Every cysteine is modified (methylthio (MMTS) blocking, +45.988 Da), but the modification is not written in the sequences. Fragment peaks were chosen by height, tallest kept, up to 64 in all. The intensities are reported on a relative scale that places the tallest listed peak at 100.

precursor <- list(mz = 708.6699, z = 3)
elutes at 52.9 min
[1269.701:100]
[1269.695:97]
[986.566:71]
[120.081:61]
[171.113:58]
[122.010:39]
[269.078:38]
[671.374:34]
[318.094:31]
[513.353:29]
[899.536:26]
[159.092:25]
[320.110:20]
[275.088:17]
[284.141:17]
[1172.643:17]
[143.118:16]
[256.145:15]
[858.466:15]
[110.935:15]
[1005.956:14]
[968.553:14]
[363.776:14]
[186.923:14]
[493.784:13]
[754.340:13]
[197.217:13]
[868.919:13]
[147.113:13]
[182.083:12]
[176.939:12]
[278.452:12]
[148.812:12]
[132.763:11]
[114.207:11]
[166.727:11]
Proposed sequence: LGCFSDDAPWSGTLDRPLK - 99%
Modified residues: only the fixed ones
Formula: C93H142N24O29S2
Calculated monoisotopic mass: 2122.9816 Da
Bond coverage: 9 of 18
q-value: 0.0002
Measured neutral mass: 2122.988 Da
Marked peaks:
imm F 120.081
a_2 143.118
y_1 147.113
imm W 159.092
b_2 171.113
internal PW-CO 256.145
internal PW 284.141
internal SDD 318.094
b_3 320.110
y_9++ 493.784
y_4 513.353
y_8 899.536
y_9-H2O 968.553
y_9 986.566
y_18++ 1005.956
y_10 1172.643
y_11 1269.695

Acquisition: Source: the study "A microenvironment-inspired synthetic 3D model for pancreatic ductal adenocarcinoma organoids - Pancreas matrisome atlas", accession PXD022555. Organism: Mus musculus. Recorded for this sample: strain: C57BL/6; material: pancreas; health: normal; extract: extracellular matrix proteins. For digestion, trypsin was used. Analysis was carried out on Q Exactive HF-X.